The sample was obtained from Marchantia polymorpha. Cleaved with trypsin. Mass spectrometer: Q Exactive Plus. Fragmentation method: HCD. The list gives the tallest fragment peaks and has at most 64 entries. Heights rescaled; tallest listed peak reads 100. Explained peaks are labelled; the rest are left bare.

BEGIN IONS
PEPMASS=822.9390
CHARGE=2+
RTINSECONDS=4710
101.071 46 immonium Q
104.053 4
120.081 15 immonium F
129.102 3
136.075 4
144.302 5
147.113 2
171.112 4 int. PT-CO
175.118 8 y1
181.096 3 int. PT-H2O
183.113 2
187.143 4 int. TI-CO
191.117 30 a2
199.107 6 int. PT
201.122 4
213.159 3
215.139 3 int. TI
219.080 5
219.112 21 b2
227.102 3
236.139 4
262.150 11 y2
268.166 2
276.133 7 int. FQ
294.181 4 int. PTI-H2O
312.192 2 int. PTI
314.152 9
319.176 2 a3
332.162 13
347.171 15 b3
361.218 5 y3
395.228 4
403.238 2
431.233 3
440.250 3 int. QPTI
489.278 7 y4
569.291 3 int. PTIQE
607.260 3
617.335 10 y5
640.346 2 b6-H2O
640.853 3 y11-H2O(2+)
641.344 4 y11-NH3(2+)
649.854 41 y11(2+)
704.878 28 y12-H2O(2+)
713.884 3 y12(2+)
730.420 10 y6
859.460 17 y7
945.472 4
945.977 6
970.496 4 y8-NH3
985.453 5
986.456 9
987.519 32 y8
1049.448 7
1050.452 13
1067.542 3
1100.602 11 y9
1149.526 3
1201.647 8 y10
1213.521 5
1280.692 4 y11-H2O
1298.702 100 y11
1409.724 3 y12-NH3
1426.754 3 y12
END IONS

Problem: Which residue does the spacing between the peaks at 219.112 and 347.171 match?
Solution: The spacing comes out at 128.059. That corresponds to glutamine (Q), residue mass 128.059.

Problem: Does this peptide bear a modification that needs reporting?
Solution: No modification to report.

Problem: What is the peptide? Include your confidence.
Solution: AFQPTIQELQQVSR
Match confidence: confident, 99%

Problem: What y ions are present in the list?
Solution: y1, y2, y3, y4, y5, y6, y7, y8, y9, y10, y11 and y12.

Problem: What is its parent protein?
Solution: Sec-independent protein translocase protein TATB, chloroplastic (AXG93_3472s1130, A0A176WMV6), residues 144 to 157.